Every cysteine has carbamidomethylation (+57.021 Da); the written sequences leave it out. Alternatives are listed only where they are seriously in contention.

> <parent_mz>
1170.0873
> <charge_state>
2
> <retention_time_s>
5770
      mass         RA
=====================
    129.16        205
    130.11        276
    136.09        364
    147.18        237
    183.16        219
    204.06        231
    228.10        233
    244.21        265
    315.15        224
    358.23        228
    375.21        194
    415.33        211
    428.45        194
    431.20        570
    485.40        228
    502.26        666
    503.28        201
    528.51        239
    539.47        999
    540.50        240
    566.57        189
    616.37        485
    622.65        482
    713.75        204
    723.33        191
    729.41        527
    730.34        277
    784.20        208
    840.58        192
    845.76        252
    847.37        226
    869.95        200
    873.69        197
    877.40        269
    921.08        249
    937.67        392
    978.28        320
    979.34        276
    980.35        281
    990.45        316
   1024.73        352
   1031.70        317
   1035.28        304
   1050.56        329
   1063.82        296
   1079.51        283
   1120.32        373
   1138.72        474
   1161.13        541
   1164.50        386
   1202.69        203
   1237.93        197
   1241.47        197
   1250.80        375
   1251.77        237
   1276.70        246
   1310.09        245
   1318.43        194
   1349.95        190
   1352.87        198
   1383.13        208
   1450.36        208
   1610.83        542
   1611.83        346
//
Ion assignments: 147.18 is y1 | 539.47 is y5 | 840.58 is y8 | 937.67 is y9 | 1024.73 is y10 | 1250.80 is y12 | 1349.95 is y13 | 877.40 is b8 | 990.45 is b9 | 1202.69 is b11 | 129.16 is y1-H2O | 130.11 is y1-NH3 | 431.20 is b4-H2O | 502.26 is b5-H2O | 1161.13 is prec-H2O^2 | 503.28 is b5-H2O 13C | 540.50 is y5 13C | 1251.77 is y12 13C
Match: M[+15.9949]ADDAELDLVILSPDADPPVVK, 90%
Modifications: oxidation on M1
Molecular formula: C102H167N23O37S
Theoretical neutral mass: 2338.1614 Da
Intensity explained: 34%
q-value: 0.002
Observed mass: 2338.160 Da
Residues whose order the peaks leave open: M1-D8, D15-D17, P18-V21

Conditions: The sample was taken from Arabidopsis thaliana. Sample conditions: material: seedlings; time: 10 days old. The protein sample was treated with trypsin for digestion. Note that the instrument was Orbitrap Fusion. Fragment masses are of low resolution, good to about 0.5 m/z.